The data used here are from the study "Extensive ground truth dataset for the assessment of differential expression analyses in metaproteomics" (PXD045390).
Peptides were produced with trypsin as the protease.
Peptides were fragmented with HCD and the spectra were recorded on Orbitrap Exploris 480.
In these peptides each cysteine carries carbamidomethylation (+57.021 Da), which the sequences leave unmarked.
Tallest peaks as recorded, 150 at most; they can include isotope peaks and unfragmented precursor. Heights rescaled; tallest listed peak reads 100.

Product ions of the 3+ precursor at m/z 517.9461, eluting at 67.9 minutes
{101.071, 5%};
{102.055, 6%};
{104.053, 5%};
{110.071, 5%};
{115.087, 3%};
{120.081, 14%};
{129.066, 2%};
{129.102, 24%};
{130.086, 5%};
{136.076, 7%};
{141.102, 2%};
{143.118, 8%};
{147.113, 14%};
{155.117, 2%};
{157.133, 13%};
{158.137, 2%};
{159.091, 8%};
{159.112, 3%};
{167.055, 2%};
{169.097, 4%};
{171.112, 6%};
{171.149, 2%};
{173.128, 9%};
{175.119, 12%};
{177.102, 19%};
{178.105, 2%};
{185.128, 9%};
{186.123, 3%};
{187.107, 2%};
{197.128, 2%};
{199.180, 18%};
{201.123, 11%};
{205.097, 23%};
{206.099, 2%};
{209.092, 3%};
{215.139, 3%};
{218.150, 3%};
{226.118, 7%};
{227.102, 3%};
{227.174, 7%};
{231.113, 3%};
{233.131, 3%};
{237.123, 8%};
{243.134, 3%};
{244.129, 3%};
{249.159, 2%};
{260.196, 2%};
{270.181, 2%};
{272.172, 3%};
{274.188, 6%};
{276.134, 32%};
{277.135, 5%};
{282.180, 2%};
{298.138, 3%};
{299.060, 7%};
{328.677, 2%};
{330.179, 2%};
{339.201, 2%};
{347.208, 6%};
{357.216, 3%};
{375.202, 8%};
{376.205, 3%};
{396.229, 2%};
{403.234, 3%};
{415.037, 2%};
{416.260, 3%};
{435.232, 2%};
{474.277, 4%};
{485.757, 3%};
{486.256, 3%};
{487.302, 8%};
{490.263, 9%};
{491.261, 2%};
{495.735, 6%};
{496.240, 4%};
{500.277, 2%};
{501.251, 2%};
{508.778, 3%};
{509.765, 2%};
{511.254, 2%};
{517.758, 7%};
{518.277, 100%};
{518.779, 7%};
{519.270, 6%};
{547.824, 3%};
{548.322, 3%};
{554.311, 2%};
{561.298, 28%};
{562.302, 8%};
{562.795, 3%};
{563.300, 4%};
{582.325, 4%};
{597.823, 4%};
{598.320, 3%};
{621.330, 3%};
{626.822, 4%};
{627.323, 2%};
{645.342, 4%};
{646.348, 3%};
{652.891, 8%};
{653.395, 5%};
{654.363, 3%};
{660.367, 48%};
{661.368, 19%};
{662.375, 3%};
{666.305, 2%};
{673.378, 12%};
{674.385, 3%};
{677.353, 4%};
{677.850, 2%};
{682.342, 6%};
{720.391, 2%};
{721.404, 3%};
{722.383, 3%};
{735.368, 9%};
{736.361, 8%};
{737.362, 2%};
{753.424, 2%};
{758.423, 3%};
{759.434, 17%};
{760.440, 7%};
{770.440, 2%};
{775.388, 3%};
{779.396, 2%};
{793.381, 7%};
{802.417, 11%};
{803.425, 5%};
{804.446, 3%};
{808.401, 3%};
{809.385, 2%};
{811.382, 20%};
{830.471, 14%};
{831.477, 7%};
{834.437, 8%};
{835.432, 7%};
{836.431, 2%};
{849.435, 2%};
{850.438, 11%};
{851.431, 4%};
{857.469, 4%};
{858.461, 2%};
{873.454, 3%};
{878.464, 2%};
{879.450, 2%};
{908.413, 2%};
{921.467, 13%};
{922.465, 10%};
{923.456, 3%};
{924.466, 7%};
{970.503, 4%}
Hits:
#1 VKEPQPAEWAQLR (good)
PTMs: none; Elemental formula: C70H110N20O20; Error: -2.6 ppm; Share of listed intensity explained: 10%; Bonds covered: 8 of 12; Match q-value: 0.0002
Peak labels: 175.119 -> y_1, 416.260 -> y_3, 487.302 -> y_4, 673.378 -> y_5, 802.417 -> y_6, 873.454 -> y_7, 970.503 -> y_8, 485.757 -> y_8 2+, 357.216 -> b_3, 582.325 -> b_5, 879.450 -> b_8, 328.677 -> y_5-NH3 2+, 339.201 -> b_3-H2O, 101.071 -> Imm-Q, 102.055 -> Imm-E, 159.091 -> Imm-W, 486.256 -> y_8 2+ isotope, 674.385 -> y_5 isotope, 803.425 -> y_6 isotope